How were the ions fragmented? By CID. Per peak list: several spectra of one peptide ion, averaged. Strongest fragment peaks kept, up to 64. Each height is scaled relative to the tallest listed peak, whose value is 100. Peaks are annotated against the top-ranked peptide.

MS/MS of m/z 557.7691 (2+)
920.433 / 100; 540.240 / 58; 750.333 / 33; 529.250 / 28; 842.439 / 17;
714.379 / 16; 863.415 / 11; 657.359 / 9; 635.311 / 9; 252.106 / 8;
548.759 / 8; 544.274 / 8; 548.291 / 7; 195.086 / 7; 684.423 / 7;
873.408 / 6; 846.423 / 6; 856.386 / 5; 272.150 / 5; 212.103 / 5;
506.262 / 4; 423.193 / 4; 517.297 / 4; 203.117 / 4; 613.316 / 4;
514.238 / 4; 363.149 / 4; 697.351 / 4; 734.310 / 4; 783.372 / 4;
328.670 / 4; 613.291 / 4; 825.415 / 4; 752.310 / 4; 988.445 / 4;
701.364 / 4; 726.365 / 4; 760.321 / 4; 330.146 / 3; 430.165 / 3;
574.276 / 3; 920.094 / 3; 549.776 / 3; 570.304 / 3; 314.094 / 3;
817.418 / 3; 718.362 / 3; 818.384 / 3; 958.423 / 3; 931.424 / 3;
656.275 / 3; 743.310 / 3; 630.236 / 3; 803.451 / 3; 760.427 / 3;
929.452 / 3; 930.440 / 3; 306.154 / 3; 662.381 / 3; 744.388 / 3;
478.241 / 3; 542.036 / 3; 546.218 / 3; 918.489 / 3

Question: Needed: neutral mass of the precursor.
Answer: The neutral mass is 1113.524 Da, from (m/z − 1.00728) × 2.

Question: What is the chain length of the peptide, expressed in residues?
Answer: A total of 10 residues.

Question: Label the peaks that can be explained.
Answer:
- 195.086: b2
- 252.106: b3
- 306.154: y2
- 423.193: int(HGID)
- 506.262: y4
- 529.250: y9 2+
- 548.759: prec-H2O 2+
- 635.311: y5
- 750.333: y6
- 863.415: y7
- 920.433: y8

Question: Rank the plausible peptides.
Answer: GHGIDESLMR
Reliability: 99%